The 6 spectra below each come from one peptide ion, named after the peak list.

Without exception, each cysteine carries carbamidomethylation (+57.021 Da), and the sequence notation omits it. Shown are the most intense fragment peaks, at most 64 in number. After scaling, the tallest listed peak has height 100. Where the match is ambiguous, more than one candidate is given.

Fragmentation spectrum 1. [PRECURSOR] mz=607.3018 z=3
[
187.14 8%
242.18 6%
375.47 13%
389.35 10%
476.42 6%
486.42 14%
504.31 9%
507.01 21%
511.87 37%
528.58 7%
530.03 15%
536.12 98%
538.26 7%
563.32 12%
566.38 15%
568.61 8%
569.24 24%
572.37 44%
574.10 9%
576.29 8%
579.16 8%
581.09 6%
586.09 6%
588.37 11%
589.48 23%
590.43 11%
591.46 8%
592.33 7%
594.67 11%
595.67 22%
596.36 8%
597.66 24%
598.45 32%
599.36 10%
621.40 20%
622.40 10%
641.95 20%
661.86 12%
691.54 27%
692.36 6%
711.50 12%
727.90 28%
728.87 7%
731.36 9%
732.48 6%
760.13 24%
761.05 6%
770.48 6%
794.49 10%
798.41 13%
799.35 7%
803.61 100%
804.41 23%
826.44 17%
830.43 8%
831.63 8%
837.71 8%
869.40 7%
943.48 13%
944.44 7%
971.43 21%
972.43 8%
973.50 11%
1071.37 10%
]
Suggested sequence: DVSHVMEASDKPITYK 0.99
Share of listed intensity explained: 45%; Backbone bonds with an ion: 11 of 15; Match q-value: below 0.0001; Protein match: Amine oxidase (CGI_10008162, K1QY16); Species: Magallana gigas
Fragment assignments: a2 (187.14), y6++ (375.47), y8++ (476.42), y9++ (511.87), b10++ or y14+++ (536.12), b5 (538.26), y15+++ (569.24), y10++ (576.29), y5 (621.40), y5 isotope (622.40), y11++ (641.95), y12++ (691.54), y6-H2O (731.36), y13++ (760.13), b7 (798.41), b7 isotope (799.35), y14++ (803.61), b15++ (837.71), b8 (869.40), b10 (1071.37)

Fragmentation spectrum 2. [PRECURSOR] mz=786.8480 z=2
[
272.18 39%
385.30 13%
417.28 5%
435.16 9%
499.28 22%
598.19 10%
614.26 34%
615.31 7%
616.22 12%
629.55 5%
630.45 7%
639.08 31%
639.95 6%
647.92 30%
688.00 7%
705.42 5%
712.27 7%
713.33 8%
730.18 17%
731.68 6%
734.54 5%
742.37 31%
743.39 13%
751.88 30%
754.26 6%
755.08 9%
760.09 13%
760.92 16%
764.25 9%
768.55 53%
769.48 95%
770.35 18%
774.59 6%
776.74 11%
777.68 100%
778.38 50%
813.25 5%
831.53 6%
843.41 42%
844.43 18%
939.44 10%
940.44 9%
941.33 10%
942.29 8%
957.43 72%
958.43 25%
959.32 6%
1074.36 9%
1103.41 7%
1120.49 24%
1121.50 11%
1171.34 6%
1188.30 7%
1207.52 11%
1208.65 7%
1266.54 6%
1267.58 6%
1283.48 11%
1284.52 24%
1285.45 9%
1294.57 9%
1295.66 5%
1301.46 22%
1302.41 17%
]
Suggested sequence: YDSSYNTQDNLPR 0.99
Share of listed intensity explained: 63%; Backbone bonds with an ion: 11 of 12; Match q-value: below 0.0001
Fragment assignments: y2 (272.18), y3 (385.30), b4-H2O (435.16), y4 (499.28), b5-H2O (598.19), y5 (614.26), y5 isotope (615.31), b5 (616.22), y11++ (647.92), y12++ (705.42), b6-H2O (712.27), b6-NH3 (713.33), b6 (730.18), y6 (742.37), y6 isotope (743.39), precursor-H2O++ (777.68), b7-H2O (813.25), y7 (843.41), y7 isotope (844.43), y8-H2O (939.44), b8-H2O (941.33), y8 (957.43), y8 isotope (958.43), b8 (959.32), b9 (1074.36), y9-NH3 (1103.41), y9 (1120.49), y9 isotope (1121.50), b10-NH3 (1171.34), b10 (1188.30), y10 (1207.52), y10 isotope (1208.65), b11-H2O (1283.48), b11-NH3 (1284.52), b11-NH3 isotope (1285.45), y11 (1294.57), y11 isotope (1295.66), b11 (1301.46), b11 isotope (1302.41)

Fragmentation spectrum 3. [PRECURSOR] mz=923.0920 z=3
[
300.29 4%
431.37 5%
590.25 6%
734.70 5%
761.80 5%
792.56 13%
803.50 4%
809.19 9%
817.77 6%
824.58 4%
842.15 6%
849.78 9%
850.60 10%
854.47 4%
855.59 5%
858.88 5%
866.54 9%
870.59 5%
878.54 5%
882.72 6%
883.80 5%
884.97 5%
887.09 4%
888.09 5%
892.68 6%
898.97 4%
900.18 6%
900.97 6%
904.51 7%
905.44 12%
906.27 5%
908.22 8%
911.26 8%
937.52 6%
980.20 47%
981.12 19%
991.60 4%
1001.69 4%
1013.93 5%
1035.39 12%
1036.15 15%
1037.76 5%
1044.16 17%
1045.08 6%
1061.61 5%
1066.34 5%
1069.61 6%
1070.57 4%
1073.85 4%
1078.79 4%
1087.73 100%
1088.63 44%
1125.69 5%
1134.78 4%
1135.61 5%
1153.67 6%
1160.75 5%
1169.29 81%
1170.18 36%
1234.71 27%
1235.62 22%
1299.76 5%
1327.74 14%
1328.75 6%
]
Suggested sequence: LGEMYSQLFDDEWSEAFEAFKPK 0.99
Share of listed intensity explained: 54%; Backbone bonds with an ion: 11 of 22; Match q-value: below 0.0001
Fragment assignments: b3 (300.29), b4 (431.37), y13++ (792.56), b7 (809.19), y14++ (849.78), y7 (866.54), b8-H2O (904.51), b8-NH3 (905.44), b8-NH3 isotope (906.27), y8 (937.52), y16++ (980.20), y17-H2O++ or y17-NH3++ (1035.39), y17++ (1044.16), b9 (1069.61), b9 isotope (1070.57), y18++ (1087.73), y10-H2O (1135.61), y10 (1153.67), y19++ (1169.29), y20++ (1234.71), y22++ (1327.74)

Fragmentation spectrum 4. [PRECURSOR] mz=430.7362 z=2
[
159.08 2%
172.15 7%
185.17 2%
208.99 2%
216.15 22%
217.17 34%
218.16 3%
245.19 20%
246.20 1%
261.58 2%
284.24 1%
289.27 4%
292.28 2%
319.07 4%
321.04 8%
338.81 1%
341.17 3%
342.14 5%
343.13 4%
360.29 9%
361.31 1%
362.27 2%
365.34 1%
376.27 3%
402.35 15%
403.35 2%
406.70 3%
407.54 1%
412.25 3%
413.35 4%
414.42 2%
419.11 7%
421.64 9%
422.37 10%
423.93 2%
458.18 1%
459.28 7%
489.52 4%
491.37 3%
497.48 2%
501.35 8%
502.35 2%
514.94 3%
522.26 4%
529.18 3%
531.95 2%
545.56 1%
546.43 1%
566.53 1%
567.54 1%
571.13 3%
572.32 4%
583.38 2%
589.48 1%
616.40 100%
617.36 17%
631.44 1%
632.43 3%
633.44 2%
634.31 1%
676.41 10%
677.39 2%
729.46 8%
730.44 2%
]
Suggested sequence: MIDVLNR 0.99
Share of listed intensity explained: 62%; Backbone bonds with an ion: 5 of 6; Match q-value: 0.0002
Fragment assignments: a2 (217.17), b2 (245.19), y2 (289.27), b3-H2O (342.14), b3 (360.29), b3 isotope (361.31), y3 (402.35), y3 isotope (403.35), precursor-H2O++ (421.64), b4 (459.28), y4 (501.35), y4 isotope (502.35), b5 (572.32), y5 (616.40), y5 isotope (617.36), y6 (729.46), y6 isotope (730.44)

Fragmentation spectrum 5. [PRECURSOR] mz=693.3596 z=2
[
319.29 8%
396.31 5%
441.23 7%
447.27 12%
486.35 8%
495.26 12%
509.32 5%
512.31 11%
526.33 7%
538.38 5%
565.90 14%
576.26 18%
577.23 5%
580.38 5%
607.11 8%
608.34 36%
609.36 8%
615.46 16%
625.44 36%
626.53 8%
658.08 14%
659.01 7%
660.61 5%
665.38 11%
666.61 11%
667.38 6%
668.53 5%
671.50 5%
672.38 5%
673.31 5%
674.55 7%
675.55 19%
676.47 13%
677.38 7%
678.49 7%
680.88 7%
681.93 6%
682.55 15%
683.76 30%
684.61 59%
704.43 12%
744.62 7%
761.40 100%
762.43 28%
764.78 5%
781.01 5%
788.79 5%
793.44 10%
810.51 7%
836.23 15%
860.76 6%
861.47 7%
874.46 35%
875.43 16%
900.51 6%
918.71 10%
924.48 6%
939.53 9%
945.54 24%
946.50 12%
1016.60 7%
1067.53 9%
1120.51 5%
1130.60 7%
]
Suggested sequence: GVVNAALGQEQGSR 0.99
Share of listed intensity explained: 66%; Backbone bonds with an ion: 10 of 13; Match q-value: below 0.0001
Fragment assignments: y3 (319.29), b5 (441.23), y4 (447.27), b6-NH3 (495.26), b6 (512.31), y11++ (565.90), y5 (576.26), y5 isotope (577.23), b7-NH3 (608.34), b7-NH3 isotope (609.36), y12++ (615.46), b7 (625.44), b7 isotope (626.53), b8-NH3 (665.38), b8 (682.55), precursor-H2O++ (684.61), y6 (704.43), y7 (761.40), y7 isotope (762.43), b9-NH3 (793.44), b9 (810.51), y8 (874.46), y8 isotope (875.43), b10 (939.53), y9 (945.54), y9 isotope (946.50), y10 (1016.60), b11 (1067.53), y11 (1130.60)

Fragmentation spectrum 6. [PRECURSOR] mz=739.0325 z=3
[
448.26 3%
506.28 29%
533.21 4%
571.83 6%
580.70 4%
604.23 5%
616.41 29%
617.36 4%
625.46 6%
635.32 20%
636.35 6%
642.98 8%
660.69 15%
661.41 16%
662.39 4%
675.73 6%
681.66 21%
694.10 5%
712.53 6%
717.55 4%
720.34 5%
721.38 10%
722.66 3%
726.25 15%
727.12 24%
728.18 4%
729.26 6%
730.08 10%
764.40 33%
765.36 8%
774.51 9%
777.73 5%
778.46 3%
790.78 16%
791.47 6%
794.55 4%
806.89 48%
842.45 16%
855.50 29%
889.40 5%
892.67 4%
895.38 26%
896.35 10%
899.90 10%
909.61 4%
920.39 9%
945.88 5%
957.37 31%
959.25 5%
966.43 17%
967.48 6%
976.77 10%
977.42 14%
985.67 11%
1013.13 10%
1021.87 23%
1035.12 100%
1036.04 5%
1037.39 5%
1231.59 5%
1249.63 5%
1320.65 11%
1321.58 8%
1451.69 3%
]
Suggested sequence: VYIDGLLDSTTAAMEEPYVK 0.99
Share of listed intensity explained: 60%; Backbone bonds with an ion: 13 of 19; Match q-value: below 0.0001
Fragment assignments: y7++ (448.26), y4 (506.28), b12-H2O++ (616.41), b12++ (625.46), y5 (635.32), y5 isotope (636.35), b13++ (660.69), b6 (661.41), b6 isotope (662.39), y13++ (721.38), b14++ (726.25), y6 (764.40), y6 isotope (765.36), b7 (774.51), b15++ (790.78), b16++ (855.50), b8 (889.40), y7 (895.38), y7 isotope (896.35), y17++ (920.39), y8 (966.43), y8 isotope (967.48), y18++ (977.42), b18++ (985.67), b19++ (1035.12), y9 (1037.39), b12-H2O (1231.59), b12 (1249.63), b13 (1320.65), b13 isotope (1321.58), b14 (1451.69)

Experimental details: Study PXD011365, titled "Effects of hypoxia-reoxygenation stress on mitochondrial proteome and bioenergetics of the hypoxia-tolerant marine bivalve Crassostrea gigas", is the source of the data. Sample from Magallana gigas. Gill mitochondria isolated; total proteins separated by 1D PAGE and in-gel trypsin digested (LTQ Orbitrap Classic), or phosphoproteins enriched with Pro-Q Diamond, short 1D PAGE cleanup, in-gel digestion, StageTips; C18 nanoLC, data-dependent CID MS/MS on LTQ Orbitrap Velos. Digest: trypsin. Fragment masses are of low resolution, good to about 0.5 m/z.